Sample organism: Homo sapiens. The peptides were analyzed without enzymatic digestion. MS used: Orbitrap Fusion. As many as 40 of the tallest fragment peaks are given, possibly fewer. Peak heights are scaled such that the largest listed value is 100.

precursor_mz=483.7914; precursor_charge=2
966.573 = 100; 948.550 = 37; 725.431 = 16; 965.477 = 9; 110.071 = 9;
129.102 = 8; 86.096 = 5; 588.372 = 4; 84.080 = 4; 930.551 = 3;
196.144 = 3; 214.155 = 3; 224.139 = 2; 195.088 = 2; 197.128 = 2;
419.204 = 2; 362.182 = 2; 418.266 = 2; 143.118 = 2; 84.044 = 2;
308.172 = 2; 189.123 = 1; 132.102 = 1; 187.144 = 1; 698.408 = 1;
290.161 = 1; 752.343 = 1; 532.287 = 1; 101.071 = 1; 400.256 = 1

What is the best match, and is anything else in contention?
QLHGLKTGL
Chance of being right: 99%

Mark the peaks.
precursor at 966.573, y7 at 725.431, immonium H at 110.071, immonium L/I at 86.096, y6 at 588.372, immonium K-NH3 at 84.080, a2 at 214.155, b2-H2O at 224.139, b4-NH3 at 419.204, b3-NH3 at 362.182, y4 at 418.266, immonium Q-NH3 at 84.044, internal-LHG at 308.172, y2 at 189.123, y1 at 132.102, b5-NH3 at 532.287, a1 at 101.071, y4-H2O at 400.256